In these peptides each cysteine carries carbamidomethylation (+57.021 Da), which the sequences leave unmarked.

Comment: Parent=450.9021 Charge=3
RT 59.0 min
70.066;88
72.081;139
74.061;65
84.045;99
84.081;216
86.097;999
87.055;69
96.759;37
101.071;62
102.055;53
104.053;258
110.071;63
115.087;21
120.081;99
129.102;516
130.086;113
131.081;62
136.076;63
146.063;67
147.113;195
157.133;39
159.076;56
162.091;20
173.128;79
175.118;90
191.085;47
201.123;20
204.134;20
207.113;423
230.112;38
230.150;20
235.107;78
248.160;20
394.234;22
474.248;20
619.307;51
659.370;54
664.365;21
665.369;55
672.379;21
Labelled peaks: y1 147.113, y1(2+) 74.061, y2 248.160, y11(2+) 619.307, b2 201.123, y1-H2O 129.102, y1-NH3 130.086, y8-NH3(2+) 474.248, a2 173.128, a3 230.150, imm V 72.081, imm E-H2O 84.045, imm K-NH3 84.081, imm L/I 86.097, imm Q 101.071, imm E 102.055, imm M 104.053
Candidate: LSGEQVKTEMTK
Estimated confidence: 90%
Elemental formula: C56H99N15O21S | Mass error: -1.2 ppm | Matched intensity: 65% | Bond coverage: 4 of 11 | Order taken from the database: G3-M10

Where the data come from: Sampled organism(s): Trichoplax sp. H2. Recorded for this sample: material: whole animals. Proteolytic enzyme: trypsin. Spectra were recorded on Q Exactive using HCD fragmentation.